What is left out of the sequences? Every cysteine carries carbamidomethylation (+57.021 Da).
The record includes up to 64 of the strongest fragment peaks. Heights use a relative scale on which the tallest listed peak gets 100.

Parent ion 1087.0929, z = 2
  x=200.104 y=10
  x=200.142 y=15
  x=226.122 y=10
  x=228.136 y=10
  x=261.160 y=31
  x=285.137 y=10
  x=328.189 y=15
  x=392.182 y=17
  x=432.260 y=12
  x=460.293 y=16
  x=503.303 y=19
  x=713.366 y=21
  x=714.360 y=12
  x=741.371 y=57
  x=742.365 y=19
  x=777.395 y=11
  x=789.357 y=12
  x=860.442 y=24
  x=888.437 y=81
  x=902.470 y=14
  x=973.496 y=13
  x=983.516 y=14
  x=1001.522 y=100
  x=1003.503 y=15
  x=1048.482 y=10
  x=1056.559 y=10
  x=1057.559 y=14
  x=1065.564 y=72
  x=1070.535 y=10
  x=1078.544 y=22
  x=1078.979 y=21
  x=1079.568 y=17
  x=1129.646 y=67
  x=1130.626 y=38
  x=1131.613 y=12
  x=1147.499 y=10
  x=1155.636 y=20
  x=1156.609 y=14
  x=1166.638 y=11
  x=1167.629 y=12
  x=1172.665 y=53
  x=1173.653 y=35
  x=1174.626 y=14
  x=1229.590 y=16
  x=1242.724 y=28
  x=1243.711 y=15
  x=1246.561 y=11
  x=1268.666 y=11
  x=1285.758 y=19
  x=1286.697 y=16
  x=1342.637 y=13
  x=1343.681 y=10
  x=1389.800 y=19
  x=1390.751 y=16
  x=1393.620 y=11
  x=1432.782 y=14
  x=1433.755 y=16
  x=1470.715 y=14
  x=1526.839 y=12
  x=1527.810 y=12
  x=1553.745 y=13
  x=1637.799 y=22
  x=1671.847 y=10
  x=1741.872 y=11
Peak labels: y2 261.160, y3 432.260, y4 503.303, y10 1172.665, y11 1285.758, y12 1432.782, b3 328.189, b6 741.371, b7 888.437, b8 1001.522, b10 1229.590, b15 1741.872, y10-NH3 1155.636, b8-H2O 983.516, b13-H2O++ 777.395, a6 713.366, a7 860.442, precursor-NH3++ 1078.544
Top hit: VLDFEHFLPMLQTVAK[Carbamyl]NK (0.35); or VLDFEHFLPMLQTVAKNK[Carbamyl] (0.05); or other (0.60)
The site of the modification is ambiguous.

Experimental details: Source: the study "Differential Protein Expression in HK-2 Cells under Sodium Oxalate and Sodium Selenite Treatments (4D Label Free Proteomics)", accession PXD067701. Species: Homo sapiens. Experimental condition: strain: HK-2; material: cells. Protease used: trypsin. Spectra were recorded on Q Exactive using HCD fragmentation.